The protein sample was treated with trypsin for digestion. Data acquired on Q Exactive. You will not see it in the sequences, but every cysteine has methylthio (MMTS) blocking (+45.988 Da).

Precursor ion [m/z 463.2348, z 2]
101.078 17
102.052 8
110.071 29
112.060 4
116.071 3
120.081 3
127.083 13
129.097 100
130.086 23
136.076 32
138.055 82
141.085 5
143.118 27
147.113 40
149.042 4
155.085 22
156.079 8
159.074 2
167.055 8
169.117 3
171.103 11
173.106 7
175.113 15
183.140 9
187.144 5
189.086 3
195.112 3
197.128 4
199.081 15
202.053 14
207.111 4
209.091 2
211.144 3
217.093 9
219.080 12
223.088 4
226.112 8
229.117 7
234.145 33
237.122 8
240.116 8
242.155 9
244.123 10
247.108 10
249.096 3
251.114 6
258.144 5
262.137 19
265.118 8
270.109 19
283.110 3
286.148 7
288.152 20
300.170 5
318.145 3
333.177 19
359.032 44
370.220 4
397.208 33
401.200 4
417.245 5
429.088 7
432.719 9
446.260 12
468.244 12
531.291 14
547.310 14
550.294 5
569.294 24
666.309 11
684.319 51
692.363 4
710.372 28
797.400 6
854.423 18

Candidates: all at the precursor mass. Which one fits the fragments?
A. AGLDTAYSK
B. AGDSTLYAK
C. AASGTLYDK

A, AGLDTAYSK.

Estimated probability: 99%
Peak assignments:
- 147.113: y_1+
- 234.145: y_2+
- 397.208: y_3+
- 468.244: y_4+
- 569.294: y_5+
- 684.319: y_6+
- 797.400: y_7+
- 854.423: y_8+
- 130.086: y_1-NH3+
- 226.112: y_4-NH3++
- 666.309: y_6-H2O+
- 401.200: int. LDTA
- 136.076: immonium Y